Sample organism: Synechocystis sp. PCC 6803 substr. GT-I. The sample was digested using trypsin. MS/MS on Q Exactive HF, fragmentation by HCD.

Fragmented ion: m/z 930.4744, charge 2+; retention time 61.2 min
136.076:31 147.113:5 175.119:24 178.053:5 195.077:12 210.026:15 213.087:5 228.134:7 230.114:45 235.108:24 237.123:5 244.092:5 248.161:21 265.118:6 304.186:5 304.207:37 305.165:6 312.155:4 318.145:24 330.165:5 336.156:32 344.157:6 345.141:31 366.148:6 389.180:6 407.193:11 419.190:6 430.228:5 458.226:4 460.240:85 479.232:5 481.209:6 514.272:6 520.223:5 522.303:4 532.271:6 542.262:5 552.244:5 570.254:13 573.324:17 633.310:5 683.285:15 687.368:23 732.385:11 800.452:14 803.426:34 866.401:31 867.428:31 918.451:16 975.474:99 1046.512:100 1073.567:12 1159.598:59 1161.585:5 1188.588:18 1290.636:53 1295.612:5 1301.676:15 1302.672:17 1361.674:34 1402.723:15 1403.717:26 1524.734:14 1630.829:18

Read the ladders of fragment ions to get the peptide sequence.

The neutral mass of the precursor (m/z 930.4744, 2+) is 1858.934 Da.

The y-ion series, read from the C-terminus, with a start of 19.018 (water plus a proton):
y1 147.113: +128.095 = K
y2 248.161: +101.048 = T
y4 460.240: +212.079 = a gap, perhaps D + P
y5 573.324: +113.084 = L/I
y6 687.368: +114.044 = N
y7 800.452: +113.084 = L/I
y9 1073.567: +273.115 = a gap, perhaps C(+57.02) + L/I, or S + W
y10 1188.588: +115.021 = D
y11 1301.676: +113.088 = L/I
y12 1402.723: +101.047 = T
y14 1630.829: +228.106 = a gap, perhaps D + L/I, or E + V, or M + P
Difference between MH+ and the last y ion: 229.11 = a gap, perhaps Q + T

b series, N-terminal residue first, counted from a proton (1.007):
b2 230.114: +229.107 = a gap, perhaps Q + T
b3 345.141: +115.027 = tentatively D
b4 458.226: +113.085 = L/I

That gives {229.107}{115.027}LTLD{273.115}LNL{212.079}TK; these steps do not settle the rest. Any L could be I.

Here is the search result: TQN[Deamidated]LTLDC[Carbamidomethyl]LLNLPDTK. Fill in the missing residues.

229.107: TQ, 229.106 by calculation
115.027: N[Deamidated], 115.027 by calculation
273.115: C[Carbamidomethyl]L, 273.115 by calculation
212.079: PD, 212.080 by calculation
Peptide mass: 1858.935 Da (calculated).

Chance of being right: 99%
Interpreted peaks: 147.113: y1, 248.161: y2, 460.240: y4, 573.324: y5, 687.368: y6, 800.452: y7, 1073.567: y9, 1188.588: y10, 1301.676: y11, 1402.723: y12, 1630.829: y14, 230.114: b2, 345.141: b3, 458.226: b4, 213.087: b2-NH3, 430.228: a4, 312.155: int N[Deamidated]LT-H2O, 330.165: int N[Deamidated]LT, 1302.672: y11+i